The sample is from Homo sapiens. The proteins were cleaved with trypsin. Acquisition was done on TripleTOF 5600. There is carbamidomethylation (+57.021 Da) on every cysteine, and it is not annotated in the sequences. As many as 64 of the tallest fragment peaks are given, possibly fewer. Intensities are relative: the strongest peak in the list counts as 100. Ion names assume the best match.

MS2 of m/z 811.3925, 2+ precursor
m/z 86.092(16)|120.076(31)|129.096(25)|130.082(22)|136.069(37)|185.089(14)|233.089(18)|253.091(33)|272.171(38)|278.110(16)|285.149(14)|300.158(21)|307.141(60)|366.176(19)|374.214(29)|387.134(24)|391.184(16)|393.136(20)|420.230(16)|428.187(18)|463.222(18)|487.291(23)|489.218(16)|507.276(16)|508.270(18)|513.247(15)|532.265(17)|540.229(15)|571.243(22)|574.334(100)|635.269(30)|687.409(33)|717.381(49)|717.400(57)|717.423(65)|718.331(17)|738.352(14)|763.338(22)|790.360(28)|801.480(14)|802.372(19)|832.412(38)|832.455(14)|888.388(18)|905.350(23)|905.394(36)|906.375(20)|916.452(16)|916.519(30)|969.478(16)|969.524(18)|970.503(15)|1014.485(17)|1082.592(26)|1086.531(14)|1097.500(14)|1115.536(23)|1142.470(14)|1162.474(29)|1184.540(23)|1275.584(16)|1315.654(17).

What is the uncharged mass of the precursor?
Computed: 1620.770 Da. Method: (m/z − 1.00728) × 2.

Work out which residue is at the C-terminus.
Lysine, symbol K.

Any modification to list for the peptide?
No, there is none to report.

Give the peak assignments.
- y2+ +CK, 307.141
- y3+ +L, 420.230
- y6+ +PLS, 717.400
- y7+ +D, 832.412
- y8+ +H, 969.478
- y9+ +L, 1082.592
- b2+ +YN, 278.110
- b3+ +D, 393.136
- b6+ +FLH, 790.360
- b7+ +D, 905.394
- b9+ +PL, 1115.536
- b11+ +SL, 1315.654
- b12++ +C, 738.352
- b9-H2O+, 1097.500
- b10-H2O+, 1184.540
- prec-H2O++, 802.372
- DFLH internal, 513.247

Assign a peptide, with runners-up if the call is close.
YNDFLHDPLSLCK, probability 0.99

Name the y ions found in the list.
y2, y3, y6, y7, y8 and y9.

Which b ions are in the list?
b2, b3, b6, b7, b9, b11 and b12.